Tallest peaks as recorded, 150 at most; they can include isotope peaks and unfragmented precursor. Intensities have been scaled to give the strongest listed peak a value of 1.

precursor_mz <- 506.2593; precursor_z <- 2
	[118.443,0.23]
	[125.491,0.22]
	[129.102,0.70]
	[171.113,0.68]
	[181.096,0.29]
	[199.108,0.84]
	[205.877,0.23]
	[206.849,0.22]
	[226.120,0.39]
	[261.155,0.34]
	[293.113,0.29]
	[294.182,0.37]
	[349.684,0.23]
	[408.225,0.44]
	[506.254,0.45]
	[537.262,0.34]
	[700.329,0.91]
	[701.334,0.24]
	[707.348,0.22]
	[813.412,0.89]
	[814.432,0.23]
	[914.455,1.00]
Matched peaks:
y2 261.155
y3 408.225
y4 537.262
y5 700.329
y6 813.412
y7 914.455
b2 199.108
y1-18 129.102
b2-18 181.096
b3-18 294.182
a2 171.113
int(YE) 293.113
y5+i 701.334
Proposed sequence: PTIYEFNK (0.99)
PTMs: none
Molecular formula: C48H70N10O14
Monoisotopic mass: 1010.5073 Da
Mass error: -3.2 ppm
Cleavages seen: 6 of 7
Protein's organism: Eubacterium maltosivorans
Specificity: one end was not made by the enzyme
Order not shown by the fragments: N7-K8

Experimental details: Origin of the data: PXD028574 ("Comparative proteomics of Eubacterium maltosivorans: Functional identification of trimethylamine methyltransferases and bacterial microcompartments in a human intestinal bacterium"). The sample was obtained from Eubacterium maltosivorans. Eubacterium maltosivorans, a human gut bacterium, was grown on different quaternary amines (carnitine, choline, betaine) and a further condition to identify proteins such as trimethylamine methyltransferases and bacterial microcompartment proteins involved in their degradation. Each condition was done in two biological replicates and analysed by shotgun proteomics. Digestion protease: trypsin. Fragmentation: HCD; instrument: Orbitrap Exploris 480.